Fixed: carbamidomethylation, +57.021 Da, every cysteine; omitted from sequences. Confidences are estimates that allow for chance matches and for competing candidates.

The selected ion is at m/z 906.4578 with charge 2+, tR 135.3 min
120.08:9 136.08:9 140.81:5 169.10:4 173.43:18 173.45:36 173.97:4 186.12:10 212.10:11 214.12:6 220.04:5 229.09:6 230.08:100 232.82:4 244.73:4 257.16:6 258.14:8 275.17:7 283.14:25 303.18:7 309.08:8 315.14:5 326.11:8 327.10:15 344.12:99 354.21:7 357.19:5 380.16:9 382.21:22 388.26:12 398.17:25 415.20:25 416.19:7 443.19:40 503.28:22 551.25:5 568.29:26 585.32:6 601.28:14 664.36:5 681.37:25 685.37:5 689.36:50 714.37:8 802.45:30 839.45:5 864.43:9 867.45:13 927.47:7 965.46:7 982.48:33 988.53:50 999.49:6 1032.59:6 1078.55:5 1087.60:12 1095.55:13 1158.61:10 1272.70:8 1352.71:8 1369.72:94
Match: NDNVPNAVWIWDIQK
Estimated probability: 0.99
Runners-up: none in contention
Monoisotopic mass: 1810.9002 Da
Mass error: +0.4 ppm
Explained intensity: 67%
Bond coverage: 10 of 14
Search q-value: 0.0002
Protein: WD repeat-containing protein WRAP73 (Wrap73, Q9JM98)
Stretches of unproven order: N1-D2, P5-A7, Q14-K15
Peak labels:
ion	m/z
int(NV-CO)	186.12
int(PN)	212.10
int(NV)	214.12
b_2	230.08
y_2-H2O	257.16
y_2-NH3	258.14
y_2	275.17
int(PNA)	283.14
b_3-H2O	326.11
b_3-NH3	327.10
b_3	344.12
int(VPNA)	382.21
y_3	388.26
a_4	415.20
b_4	443.19
y_4	503.28
int(PNAVW)	568.29
int(VWIW)	585.32
int(WIWD)	601.28
y_11++	685.37
y_5	689.36
y_6	802.45
y_7	988.53
y_8	1087.60
y_11-NH3	1352.71
y_11	1369.72

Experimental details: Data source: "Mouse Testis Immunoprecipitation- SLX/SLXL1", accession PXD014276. Source species: Mus musculus. Sample details: material: testis lysate; treatment: SLX/SLXL1 antibody immunoprecipitation. The protease here was trypsin. The technique used to fragment the peptides was HCD.